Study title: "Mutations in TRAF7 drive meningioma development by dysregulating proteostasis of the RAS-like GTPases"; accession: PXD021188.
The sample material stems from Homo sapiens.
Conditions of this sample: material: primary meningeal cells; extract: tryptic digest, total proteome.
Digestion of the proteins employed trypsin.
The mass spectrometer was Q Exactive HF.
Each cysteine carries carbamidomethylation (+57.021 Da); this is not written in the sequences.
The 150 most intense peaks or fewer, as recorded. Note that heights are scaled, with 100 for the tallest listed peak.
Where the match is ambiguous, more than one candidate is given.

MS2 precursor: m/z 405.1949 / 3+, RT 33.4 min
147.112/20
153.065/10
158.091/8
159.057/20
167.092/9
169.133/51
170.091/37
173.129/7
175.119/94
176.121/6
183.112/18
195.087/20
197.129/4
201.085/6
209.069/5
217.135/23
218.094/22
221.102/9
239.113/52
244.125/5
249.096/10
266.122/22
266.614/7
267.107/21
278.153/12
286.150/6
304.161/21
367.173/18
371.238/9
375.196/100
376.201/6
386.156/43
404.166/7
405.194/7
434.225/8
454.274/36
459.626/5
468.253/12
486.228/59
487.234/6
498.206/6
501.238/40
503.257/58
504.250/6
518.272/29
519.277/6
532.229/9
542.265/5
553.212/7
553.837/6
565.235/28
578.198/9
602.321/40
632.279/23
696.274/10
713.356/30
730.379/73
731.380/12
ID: NMTHQVQAER (confidence 0.99)
Modified residues: none
Formula: C48H80N18O17S
Precursor error: -3.4 ppm
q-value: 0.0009
From protein: Serine/threonine-protein kinase greatwall (MASTL, Q96GX5)
Protein's organism: Homo sapiens
Measured neutral mass: 1212.563 Da
Order not shown by the fragments: N1-T3
Annotation: y1-NH3 at 158.09 | y1 at 175.12 | y1 13C at 176.12 | int AE at 201.09 | a2 at 218.09 | int TH-H2O at 221.10 | int TH at 239.11 | int HQ at 266.12 | y2-H2O at 286.15 | y2 at 304.16 | int THQ at 367.17 | y3 at 375.20 | y3 13C at 376.20 | precursor^3 at 405.19 | y7^2 at 434.23 | y4-NH3 at 486.23 | y4-NH3 13C at 487.23 | y4 at 503.26 | y5 at 602.32 | y6-NH3 at 713.36 | y6 at 730.38 | y6 13C at 731.38